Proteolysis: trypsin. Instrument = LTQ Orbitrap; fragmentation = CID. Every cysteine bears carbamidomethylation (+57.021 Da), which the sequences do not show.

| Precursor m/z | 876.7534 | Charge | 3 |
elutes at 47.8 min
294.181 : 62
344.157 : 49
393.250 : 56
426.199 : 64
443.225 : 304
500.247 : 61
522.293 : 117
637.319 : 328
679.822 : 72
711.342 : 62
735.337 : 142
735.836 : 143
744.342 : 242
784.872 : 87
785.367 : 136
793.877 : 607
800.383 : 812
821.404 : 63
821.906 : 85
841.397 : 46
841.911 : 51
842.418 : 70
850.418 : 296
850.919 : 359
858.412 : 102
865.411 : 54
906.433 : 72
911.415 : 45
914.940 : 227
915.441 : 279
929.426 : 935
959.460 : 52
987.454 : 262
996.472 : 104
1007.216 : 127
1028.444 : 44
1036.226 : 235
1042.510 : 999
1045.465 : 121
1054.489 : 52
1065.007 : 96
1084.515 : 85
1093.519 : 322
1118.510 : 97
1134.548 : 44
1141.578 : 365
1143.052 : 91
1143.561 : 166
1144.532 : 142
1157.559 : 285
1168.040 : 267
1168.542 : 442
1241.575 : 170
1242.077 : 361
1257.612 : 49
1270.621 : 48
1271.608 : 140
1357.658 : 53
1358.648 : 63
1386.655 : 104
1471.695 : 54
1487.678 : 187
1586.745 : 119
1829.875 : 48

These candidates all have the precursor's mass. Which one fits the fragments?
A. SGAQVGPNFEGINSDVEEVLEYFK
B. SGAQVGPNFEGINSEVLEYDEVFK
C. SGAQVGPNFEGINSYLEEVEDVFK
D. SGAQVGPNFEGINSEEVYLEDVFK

Option B.

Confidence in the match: 99%
Annotation: 294.181 -> y2, 393.250 -> y3, 522.293 -> y4, 637.319 -> y5, 800.383 -> y6, 929.426 -> y7, 1042.510 -> y8, 1141.578 -> y9, 1270.621 -> y10, 1357.658 -> y11, 1471.695 -> y12, 821.404 -> y14++, 959.460 -> y16++, 1065.007 -> y18++, 1093.519 -> y19++, 1143.052 -> y20++, 344.157 -> b4, 443.225 -> b5, 500.247 -> b6, 711.342 -> b8, 858.412 -> b9, 987.454 -> b10, 1157.559 -> b12, 1271.608 -> b13, 1487.678 -> b15, 1586.745 -> b16, 911.415 -> y7-H2O, 1084.515 -> y19-H2O++, 1134.548 -> y20-NH3++, 426.199 -> b5-NH3, 821.906 -> y14++ M+1, 1143.561 -> y20++ M+1